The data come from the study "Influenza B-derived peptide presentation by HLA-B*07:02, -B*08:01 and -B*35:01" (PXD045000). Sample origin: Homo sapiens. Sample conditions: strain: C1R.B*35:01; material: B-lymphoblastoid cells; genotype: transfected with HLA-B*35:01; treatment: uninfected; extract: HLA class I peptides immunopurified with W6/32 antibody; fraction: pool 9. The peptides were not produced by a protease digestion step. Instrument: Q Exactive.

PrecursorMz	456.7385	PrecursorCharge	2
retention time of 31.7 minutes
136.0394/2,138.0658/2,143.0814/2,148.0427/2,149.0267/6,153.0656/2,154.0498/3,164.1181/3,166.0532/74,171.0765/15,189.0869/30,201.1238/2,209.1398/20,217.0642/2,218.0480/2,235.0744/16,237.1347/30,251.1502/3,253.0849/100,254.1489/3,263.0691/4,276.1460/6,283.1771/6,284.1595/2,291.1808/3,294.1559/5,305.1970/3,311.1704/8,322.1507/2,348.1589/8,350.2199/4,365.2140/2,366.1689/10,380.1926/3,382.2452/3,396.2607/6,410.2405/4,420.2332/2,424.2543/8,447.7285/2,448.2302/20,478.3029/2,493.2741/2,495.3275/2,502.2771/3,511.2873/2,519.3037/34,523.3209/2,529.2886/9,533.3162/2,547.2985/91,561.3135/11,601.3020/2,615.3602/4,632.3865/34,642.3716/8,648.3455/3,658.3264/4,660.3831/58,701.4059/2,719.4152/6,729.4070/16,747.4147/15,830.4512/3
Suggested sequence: HVGPGVLSM(ox)
Confidence in the match: almost certain
Next best: none
Molecular formula: C39H65N11O12S | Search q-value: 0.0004 | From protein: Peptidyl-prolyl cis-trans isomerase F, mitochondrial (PPIF, P30405) | Protein positions: 134-142 | Neutral mass: 911.462 Da
Marked peaks: y1 +M(ox) = 166.0532; y2 +S = 253.0849; y3 +L = 366.1689; b2 +HV = 237.1347; b3 +G = 294.1559; b5 +PG = 448.2302; b6 +V = 547.2985; b7 +L = 660.3831; b8 +S = 747.4147; y1-18 = 148.0427; y2-64 = 189.0869; y2-18 = 235.0744; y3-18 = 348.1589; y6-18 = 601.3020; y7-18 = 658.3264; b3-18 = 276.1460; b6-18 = 529.2886; b7-18 = 642.3716; b8-18 = 729.4070; a2 = 209.1398; a5 = 420.2332; a6 = 519.3037; a7 = 632.3865; a8 = 719.4152; prec-18^2+ = 447.7285; int LS = 201.1238; int VGP = 254.1489; int VGPG = 311.1704